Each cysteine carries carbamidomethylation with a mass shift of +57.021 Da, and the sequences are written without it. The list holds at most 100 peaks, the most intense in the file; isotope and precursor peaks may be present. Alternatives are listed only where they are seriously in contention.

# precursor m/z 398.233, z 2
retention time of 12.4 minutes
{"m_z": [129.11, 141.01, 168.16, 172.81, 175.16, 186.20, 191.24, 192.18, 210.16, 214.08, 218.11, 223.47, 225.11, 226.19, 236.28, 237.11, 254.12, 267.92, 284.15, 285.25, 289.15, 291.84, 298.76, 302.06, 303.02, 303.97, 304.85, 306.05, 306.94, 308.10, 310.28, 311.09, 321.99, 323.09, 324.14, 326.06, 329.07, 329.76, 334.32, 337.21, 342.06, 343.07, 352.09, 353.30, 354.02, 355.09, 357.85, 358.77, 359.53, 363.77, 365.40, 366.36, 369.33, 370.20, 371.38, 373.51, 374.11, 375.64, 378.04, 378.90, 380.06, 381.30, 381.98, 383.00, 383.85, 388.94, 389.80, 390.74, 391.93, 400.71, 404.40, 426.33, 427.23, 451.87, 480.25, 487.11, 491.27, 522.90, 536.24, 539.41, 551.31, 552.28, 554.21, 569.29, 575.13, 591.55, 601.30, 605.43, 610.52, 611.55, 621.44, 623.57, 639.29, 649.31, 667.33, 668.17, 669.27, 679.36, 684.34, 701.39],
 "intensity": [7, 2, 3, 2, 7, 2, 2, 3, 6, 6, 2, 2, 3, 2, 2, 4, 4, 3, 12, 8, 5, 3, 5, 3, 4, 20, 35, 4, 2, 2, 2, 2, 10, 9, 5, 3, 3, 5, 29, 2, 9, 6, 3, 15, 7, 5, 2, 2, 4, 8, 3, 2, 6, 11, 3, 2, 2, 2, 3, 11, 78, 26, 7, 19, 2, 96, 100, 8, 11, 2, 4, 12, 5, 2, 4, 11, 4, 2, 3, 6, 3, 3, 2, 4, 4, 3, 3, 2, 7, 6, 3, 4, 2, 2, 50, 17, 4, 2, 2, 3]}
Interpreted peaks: y1 175.16; y2 289.15; y3 426.33; y6 667.33; y6(2+) 334.32; b4 370.20; b6 621.44; b2-H2O 168.16; b4-NH3 353.30; p-H2O(2+) 388.94; b4+i 371.38; y3+i 427.23; y6+i 668.17
Peptide: KGALHNR
P(correct): 95%
Alternative assignments: -
Mods: none
Calculated mass: 794.4511 Da
Explained intensity: 30%
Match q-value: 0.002
Neutral mass: 794.451 Da

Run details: Sample from Mycobacterium tuberculosis variant bovis BCG. Sample conditions: strain: BCG; material: membrane vesicles; extract: SDS-PAGE in-gel tryptic digest. Digestion: trypsin. Instrument = LTQ Orbitrap Velos Pro. Fragments were measured at unit resolution, so match them within 0.5 m/z.